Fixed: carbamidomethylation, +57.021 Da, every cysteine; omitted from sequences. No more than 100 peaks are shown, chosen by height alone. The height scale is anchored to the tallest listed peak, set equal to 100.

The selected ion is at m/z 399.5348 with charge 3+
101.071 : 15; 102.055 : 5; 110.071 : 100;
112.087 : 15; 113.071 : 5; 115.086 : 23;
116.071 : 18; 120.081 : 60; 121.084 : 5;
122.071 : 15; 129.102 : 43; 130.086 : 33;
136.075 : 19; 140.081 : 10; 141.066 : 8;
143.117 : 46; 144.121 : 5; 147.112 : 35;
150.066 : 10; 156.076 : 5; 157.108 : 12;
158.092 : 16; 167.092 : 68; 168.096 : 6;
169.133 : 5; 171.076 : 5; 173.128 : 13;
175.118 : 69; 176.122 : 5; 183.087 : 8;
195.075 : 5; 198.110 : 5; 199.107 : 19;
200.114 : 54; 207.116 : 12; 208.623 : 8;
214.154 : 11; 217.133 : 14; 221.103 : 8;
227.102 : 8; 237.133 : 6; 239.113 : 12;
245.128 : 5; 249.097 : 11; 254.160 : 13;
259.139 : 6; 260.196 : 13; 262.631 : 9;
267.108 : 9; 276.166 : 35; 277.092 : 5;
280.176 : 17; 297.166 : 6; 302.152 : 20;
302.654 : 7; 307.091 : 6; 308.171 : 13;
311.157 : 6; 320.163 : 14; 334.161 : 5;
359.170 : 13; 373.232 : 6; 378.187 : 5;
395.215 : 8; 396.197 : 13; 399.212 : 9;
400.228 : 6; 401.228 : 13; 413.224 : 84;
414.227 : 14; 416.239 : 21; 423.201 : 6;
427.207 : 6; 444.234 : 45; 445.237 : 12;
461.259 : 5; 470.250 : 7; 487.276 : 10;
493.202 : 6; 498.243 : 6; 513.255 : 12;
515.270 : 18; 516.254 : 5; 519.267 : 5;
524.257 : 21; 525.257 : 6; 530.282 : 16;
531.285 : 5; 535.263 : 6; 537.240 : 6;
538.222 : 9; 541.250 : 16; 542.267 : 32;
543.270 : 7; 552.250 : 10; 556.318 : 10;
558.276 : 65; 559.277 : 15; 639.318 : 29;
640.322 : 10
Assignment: (carb)-RPFNPEHTR - fair, 80%; alternatively something else - speculative, 20%
Neutral mass: 1195.583 Da
Annotation:
* 175.118 = y1 +R
* 276.166 = y2 +T
* 413.224 = y3 +H
* 207.116 = y3++
* 542.267 = y4 +E
* 639.318 = y5 +P
* 320.163 = y5++
* 200.114 = b1 +(carb)-R
* 297.166 = b2 +P
* 444.234 = b3 +F
* 558.276 = b4 +N
* 157.108 = y1-H2O
* 158.092 = y1-NH3
* 259.139 = y2-NH3
* 395.215 = y3-H2O
* 396.197 = y3-NH3
* 198.110 = y3-H2O++
* 524.257 = y4-H2O
* 262.631 = y4-H2O++
* 311.157 = y5-H2O++
* 140.081 = b2-H2O++
* 427.207 = b3-NH3
* 541.250 = b4-NH3
* 416.239 = a3
* 530.282 = a4
* 199.107 = internal-PE-CO
* 217.133 = internal-PF-CO
* 221.103 = internal-HT-H2O
* 227.102 = internal-PE
* 239.113 = internal-HT
* 245.128 = internal-PF
* 249.097 = internal-EH-H2O
* 267.108 = internal-EH
* 359.170 = internal-PFN
* 102.055 = E immonium
* 110.071 = H immonium
* 112.087 = R-NH3 immonium
* 120.081 = F immonium
* 121.084 = F immonium M+1
* 176.122 = y1 M+1
* 414.227 = y3 M+1
* 445.237 = b3 M+1
* 525.257 = y4-H2O M+1
* 531.285 = a4 M+1
* 543.270 = y4 M+1
* 559.277 = b4 M+1
* 640.322 = y5 M+1

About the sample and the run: The material is from Rattus norvegicus. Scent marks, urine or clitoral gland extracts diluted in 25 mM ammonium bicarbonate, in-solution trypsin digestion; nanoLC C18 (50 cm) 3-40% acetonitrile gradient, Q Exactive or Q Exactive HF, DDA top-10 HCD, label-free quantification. Sample conditions: method: nanoLC-MS/MS, data-dependent acquisition, label-free. Enzyme used for proteolysis: trypsin.